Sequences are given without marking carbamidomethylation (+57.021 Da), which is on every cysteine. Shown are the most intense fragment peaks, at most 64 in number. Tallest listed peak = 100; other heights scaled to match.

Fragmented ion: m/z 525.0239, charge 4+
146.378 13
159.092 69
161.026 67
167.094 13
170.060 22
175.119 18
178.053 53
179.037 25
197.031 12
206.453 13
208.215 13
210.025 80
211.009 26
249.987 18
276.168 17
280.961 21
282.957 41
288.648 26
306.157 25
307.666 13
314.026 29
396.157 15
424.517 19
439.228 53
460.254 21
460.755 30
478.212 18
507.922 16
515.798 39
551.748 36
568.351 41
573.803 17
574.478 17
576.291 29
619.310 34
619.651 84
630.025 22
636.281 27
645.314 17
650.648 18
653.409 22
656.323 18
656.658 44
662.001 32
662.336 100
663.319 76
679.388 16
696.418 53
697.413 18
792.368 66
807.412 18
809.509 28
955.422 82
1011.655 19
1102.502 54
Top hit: IQSRPVKWFYESHYTR, 0.99
Error: +3.5 ppm; Share of listed intensity explained: 38%; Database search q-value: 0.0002
Fragment annotation: 159.092 immonium W; 175.119 y1; 276.168 y2; 288.648 y4^2; 439.228 y3; 478.212 y7^2; 551.748 y8^2; 576.291 y4; 619.310 y14^3; 636.281 y9-NH3^2; 645.314 y5-H2O; 662.001 y15^3; 663.319 y5; 792.368 y6; 809.509 b7; 955.422 y7; 1102.502 y8

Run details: Species in the dataset: Leishmania tarentolae and Trypanosoma cruzi cruzi. Cleavage enzyme: trypsin. The mass spectrometer was Q Exactive.